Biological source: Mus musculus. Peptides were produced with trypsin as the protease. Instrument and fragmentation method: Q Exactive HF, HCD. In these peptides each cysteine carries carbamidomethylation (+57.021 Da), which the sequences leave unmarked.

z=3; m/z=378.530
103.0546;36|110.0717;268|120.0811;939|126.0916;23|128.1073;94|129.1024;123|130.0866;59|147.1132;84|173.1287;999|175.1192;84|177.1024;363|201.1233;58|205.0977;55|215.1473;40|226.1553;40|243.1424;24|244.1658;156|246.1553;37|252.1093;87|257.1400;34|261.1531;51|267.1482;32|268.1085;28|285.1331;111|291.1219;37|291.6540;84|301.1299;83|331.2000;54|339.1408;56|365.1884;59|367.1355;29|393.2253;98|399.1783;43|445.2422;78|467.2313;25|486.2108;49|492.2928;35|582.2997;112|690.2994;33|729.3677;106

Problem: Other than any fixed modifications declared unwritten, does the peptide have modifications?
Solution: None to report.

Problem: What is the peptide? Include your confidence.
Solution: SLGFFHNSPK
Reliability: confident, 99%

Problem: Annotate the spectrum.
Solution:
173.1287  a2
120.0811  immonium F
177.1024  int(GF-CO)
110.0717  immonium H
244.1658  y2
129.1024  y1-H2O
582.2997  y5
285.1331  int(FH)
729.3677  y6
252.1093  int(HN)
147.1132  y1
291.6540  y5^2
445.2422  y4
365.1884  y6^2
130.0866  y1-NH3
201.1233  b2
339.1408  int(HNS)
205.0977  int(GF)
331.2000  y3
486.2108  int(FHNS)
399.1783  int(FHN)
226.1553  y2-H2O
257.1400  int(FH-CO)
467.2313  y8^2

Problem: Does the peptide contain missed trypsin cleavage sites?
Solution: None present.

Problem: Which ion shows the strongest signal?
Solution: m/z 173.1287 is identified as a2, representing the first 2 residues (SL), charge 1+, minus CO.

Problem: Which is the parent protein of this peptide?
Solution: NACHT, LRR and PYD domains-containing protein 3 (Nlrp3, Q8R4B8), residues 678 to 687.

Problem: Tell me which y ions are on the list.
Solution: y1, y2, y3, y4, y5, y6 and y8.